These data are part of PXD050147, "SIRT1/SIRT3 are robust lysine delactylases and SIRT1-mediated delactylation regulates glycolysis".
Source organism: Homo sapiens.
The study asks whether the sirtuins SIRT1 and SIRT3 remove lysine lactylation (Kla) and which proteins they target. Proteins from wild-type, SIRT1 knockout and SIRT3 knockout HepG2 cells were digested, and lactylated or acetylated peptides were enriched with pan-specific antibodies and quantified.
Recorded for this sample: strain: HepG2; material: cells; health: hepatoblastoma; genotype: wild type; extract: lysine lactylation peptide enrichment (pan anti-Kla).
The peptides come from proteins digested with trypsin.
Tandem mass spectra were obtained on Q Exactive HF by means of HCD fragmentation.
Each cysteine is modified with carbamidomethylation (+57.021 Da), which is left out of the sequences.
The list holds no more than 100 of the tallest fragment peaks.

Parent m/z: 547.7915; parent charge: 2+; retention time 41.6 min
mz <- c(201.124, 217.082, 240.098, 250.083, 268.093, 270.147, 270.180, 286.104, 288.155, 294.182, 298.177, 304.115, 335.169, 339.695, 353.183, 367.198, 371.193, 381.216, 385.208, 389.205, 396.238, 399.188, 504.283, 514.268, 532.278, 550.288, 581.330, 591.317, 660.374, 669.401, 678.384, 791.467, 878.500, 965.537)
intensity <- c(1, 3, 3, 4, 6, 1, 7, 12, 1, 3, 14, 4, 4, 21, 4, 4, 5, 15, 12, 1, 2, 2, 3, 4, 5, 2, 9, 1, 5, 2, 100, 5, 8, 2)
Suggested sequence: ESSLPK[Lactyl]SFK, probability 90%
Modified residues: lactylation on K6
Cleavages seen: 7 of 8
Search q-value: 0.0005
Protein match: Apoptotic chromatin condensation inducer in the nucleus (ACIN1, Q9UKV3)
Position in protein: 813-821
Taxon: Homo sapiens
Order taken from the database: F8-K9
Fragment ions: 201.124 -> int(SL) | 217.082 -> b2 | 270.147 -> int(K[Lactyl]S-18) | 270.180 -> int(PK[Lactyl]-28) | 286.104 -> b3-18 | 288.155 -> int(K[Lactyl]S) | 294.182 -> y2 | 298.177 -> int(PK[Lactyl]) | 304.115 -> b3 | 339.695 -> y5^2 | 367.198 -> int(PK[Lactyl]S-18) | 381.216 -> y3 | 385.208 -> int(PK[Lactyl]S) | 396.238 -> y6^2 | 399.188 -> b4-18 | 532.278 -> int(PK[Lactyl]SF) | 581.330 -> y4 | 660.374 -> y5-18 | 678.384 -> y5 | 791.467 -> y6 | 878.500 -> y7 | 965.537 -> y8